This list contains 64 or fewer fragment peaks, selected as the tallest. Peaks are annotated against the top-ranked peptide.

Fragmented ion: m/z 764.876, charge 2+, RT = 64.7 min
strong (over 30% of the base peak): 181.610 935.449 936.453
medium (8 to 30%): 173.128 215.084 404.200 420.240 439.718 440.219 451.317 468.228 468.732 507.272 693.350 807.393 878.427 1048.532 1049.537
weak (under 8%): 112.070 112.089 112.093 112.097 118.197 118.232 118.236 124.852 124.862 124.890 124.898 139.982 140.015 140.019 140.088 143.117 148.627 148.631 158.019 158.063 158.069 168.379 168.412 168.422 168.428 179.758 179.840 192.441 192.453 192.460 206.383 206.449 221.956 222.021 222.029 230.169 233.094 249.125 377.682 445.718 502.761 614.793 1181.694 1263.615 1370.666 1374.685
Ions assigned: 249.13 (y2) | 420.24 (b1) | 507.27 (b2) | 693.35 (b3) | 807.39 (b4) | 878.43 (b5) | 935.45 (b6) | 1048.53 (b7)
Candidate: (+304.21)-DSWNAGIMTVM
Chance of being right: 99%
Competing matches: none found
Modifications: a TMTpro tag on the N-terminus
Theoretical neutral mass: 1527.7386 Da
Intensity explained: 21%
Cleavages seen: 8 of 10
Source protein: MICOS complex subunit MIC13 (MICOS13, Q5XKP0)
Termini: one end was not made by the enzyme

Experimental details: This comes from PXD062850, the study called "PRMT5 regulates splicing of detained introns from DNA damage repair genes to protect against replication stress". Organism: Homo sapiens. Sample details: material: Merkel cell carcinoma cells. The digest was prepared with trypsin. Instrument: Orbitrap Eclipse; fragmentation: HCD.